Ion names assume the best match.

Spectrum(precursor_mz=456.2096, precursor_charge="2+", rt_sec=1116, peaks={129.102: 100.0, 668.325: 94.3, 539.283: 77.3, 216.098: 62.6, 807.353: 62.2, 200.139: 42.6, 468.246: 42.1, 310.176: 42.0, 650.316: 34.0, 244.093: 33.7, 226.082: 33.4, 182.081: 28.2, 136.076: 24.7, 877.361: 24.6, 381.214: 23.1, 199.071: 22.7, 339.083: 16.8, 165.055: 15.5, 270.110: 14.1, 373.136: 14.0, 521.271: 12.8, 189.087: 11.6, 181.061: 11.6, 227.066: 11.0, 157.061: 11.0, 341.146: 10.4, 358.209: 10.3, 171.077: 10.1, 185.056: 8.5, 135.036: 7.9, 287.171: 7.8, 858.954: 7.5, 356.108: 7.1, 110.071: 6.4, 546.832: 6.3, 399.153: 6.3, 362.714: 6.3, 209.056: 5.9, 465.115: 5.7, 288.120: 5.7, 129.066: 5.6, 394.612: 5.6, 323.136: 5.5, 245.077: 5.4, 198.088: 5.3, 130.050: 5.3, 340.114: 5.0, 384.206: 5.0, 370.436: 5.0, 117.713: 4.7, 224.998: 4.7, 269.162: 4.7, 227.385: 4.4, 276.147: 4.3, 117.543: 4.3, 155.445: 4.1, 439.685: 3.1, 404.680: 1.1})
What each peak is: y6 668.325; y5 539.283; a2 216.098; int AK 200.139; y4 468.246; y2 310.176; y6-H2O 650.316; b2 244.093; b2-H2O 226.082; y1 182.081; imm(Y) 136.076; y3 381.214; int EAS-H2O 270.110; b3 373.136; y5-H2O 521.271; b2-NH3 227.066; int ASAK 358.209; int SAK 287.171; b3-NH3 356.108; int EAS 288.120; int SAK-H2O 269.162
Call: NEEASAKY (99%)
Modified residues: none; Calculated mass: 910.4032 Da; Precursor error: +1.6 ppm; Share of listed intensity explained: 59%; Bond coverage: 6 of 7; Precursor neutral mass: 910.405 Da

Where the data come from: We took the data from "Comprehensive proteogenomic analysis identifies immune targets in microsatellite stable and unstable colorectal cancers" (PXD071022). The sample under study is from Homo sapiens. Recorded for this sample: material: primary tumor tissue (large intestine); clinical group: colorectal adenocarcinoma; extract: HLA class I peptides (W6/32 immunoprecipitation). No enzymatic digestion preceded the measurement of these peptides. Note that the instrument was Orbitrap Ascend.